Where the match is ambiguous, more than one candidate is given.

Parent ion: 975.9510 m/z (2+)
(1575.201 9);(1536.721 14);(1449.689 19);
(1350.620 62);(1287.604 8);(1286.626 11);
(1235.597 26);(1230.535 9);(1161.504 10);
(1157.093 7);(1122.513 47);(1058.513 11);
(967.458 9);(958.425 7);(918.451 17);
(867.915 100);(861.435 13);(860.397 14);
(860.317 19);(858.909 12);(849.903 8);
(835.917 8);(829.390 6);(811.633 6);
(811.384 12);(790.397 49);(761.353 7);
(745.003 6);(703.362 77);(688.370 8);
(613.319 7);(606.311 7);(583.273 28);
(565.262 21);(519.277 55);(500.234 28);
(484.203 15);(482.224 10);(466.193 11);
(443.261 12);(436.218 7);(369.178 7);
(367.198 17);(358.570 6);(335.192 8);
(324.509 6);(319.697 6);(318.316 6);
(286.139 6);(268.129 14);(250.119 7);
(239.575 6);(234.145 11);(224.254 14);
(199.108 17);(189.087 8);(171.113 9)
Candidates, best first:
1. DTPTSVDLM[Oxidation]GGASPSPSTSK | 99%
Calculated mass: 1949.8888 Da | Mass error: -0.7 ppm | Bond coverage: 14 of 19 | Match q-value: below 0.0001 | Protein: Liquid facets-Related, isoform D (lqfR, Q8IN05) | Precursor neutral mass: 1949.887 Da
Peak annotations:
234.15	y2
335.19	y3
519.28	y5
606.31	y6
703.36	y7
790.40	y8
861.44	y9
918.45	y10
1122.51	y12
1235.60	y13
1350.62	y14
1449.69	y15
1536.72	y16
867.92	y18++
829.39	b8
1161.50	b12
1058.51	y12-CH4SO
1286.63	y14-CH4SO
835.92	y18-CH4SO++
858.91	y18-H2O++
484.20	b5-H2O
583.27	b6-H2O
811.38	b8-H2O
958.43	b9-H2O
1230.54	b13-H2O
189.09	a2
286.14	a3
171.11	internal-TP-CO
199.11	internal-TP
369.18	internal-SPSP
500.23	internal-PTSVD
613.32	internal-PTSVDL

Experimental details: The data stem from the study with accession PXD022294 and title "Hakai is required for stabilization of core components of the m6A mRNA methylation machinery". This sample is of Drosophila melanogaster origin. The sample: strain: S2R+; material: cells; genotype: control knockdown (lacZ dsRNA). Proteolysis was carried out with trypsin. The instrument was Q Exactive Plus, and the fragmentation method was HCD.